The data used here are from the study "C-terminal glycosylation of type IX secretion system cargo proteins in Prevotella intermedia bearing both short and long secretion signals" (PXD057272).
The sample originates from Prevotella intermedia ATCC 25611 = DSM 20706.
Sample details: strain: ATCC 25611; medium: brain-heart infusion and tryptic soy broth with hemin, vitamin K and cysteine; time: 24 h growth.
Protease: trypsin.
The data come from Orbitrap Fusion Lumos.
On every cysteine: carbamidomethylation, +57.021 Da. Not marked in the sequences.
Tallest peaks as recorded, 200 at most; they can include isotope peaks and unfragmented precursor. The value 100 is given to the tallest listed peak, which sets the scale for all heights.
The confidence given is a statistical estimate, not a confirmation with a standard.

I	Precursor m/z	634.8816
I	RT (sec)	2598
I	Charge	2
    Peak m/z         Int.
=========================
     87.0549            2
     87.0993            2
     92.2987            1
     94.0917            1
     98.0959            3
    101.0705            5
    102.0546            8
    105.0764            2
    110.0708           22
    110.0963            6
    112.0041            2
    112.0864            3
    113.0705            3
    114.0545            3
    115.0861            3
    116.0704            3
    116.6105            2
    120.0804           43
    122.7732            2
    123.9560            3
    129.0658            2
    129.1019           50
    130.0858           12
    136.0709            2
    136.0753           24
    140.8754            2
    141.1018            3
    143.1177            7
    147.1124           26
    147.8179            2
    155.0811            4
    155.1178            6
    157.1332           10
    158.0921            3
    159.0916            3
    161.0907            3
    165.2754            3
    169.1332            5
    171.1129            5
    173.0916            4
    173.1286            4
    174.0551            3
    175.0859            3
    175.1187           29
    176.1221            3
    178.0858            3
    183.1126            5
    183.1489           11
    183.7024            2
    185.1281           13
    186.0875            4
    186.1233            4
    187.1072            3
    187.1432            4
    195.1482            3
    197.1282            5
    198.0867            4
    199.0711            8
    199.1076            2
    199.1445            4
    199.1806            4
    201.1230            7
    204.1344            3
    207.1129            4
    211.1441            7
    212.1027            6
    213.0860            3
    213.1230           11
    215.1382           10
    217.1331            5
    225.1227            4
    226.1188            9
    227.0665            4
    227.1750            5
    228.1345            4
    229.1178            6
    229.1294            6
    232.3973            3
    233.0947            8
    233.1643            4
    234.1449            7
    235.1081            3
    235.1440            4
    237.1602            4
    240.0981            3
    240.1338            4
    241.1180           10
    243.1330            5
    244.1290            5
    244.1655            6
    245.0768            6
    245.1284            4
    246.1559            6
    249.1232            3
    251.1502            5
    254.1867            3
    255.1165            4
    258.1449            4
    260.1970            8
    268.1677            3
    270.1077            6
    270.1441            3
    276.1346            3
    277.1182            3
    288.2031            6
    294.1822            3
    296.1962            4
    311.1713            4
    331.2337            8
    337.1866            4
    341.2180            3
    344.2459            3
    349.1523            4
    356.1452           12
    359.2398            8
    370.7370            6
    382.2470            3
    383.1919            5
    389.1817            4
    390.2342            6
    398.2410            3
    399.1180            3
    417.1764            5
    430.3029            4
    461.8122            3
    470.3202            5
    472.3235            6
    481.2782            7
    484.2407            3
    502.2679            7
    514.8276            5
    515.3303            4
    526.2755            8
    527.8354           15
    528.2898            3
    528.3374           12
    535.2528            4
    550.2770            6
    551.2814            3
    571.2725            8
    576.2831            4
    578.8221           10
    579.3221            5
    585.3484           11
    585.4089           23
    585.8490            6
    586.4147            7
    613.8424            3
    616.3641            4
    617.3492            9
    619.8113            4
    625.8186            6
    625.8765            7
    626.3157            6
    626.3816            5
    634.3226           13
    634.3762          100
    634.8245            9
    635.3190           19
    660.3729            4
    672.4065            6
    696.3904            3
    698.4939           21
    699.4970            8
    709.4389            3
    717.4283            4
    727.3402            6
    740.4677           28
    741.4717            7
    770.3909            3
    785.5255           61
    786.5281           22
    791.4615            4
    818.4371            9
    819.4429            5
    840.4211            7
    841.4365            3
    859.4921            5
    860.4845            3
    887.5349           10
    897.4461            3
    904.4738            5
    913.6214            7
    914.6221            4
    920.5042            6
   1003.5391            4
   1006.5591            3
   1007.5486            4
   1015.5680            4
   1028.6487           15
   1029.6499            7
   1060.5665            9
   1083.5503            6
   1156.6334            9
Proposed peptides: {"[+26.0157]-VDDKSILLIAR": "75%"}
Fragment matches: y1 at 175.1187, y2 at 246.1559, y3 at 359.2398, y4 at 472.3235, y5 at 585.4089, y6 at 698.4939, y7 at 785.5255, y8 at 913.6214, y9 at 1028.6487, y9²⁺ at 514.8276, b2 at 241.1180, b3 at 356.1452, b4 at 484.2407, b5 at 571.2725, y1-NH3 at 158.0921, y2-NH3 at 229.1294, a1 at 98.0959, a2 at 213.1230, prec-H2O²⁺ at 625.8765, Imm-R-NH3 at 112.0864, y1+i at 176.1221, y9²⁺+i at 515.3303, y5+i at 586.4147, prec-H2O²⁺+i at 626.3816, y6+i at 699.4970, y7+i at 786.5281, y8+i at 914.6221, y9+i at 1029.6499